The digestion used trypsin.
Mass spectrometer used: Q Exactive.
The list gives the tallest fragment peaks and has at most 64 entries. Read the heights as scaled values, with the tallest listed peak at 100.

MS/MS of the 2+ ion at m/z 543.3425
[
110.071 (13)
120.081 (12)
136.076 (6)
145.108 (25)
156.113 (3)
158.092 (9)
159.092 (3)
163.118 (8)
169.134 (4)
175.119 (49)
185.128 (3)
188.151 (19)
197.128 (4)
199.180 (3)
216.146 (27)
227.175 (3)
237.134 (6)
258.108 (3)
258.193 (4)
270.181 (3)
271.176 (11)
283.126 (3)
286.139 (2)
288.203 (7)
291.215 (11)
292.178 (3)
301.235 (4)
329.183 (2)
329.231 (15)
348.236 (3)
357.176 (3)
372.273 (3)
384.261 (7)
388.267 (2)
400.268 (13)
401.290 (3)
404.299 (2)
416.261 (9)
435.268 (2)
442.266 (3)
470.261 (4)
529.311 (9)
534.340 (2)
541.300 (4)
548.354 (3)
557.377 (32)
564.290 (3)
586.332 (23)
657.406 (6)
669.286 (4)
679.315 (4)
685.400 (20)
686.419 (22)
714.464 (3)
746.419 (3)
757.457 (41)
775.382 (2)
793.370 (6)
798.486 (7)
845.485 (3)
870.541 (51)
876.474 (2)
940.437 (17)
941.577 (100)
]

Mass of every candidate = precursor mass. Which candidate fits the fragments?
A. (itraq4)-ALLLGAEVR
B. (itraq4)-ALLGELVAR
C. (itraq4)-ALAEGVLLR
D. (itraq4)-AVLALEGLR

Answer: C

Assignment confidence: 0.99
Fragment annotation: whole tag 145.108 | y1-NH3 158.092 | y1 175.119 | internal LA 185.128 | a1 188.151 | internal LL-CO 199.180 | b1 216.146 | internal LL 227.175 | internal AEG 258.108 | internal GVL 270.181 | y2-NH3 271.176 | internal EGV 286.139 | y2 288.203 | a2 301.235 | b2 329.231 | internal AEGV 357.176 | a3 372.273 | y3-NH3 384.261 | b3 400.268 | y3 401.290 | b4 529.311 | p-H2O++ 534.340 | y5 557.377 | b5 586.332 | a6 657.406 | b6 685.400 | y6 686.419 | y7 757.457 | b7 798.486 | y8 870.541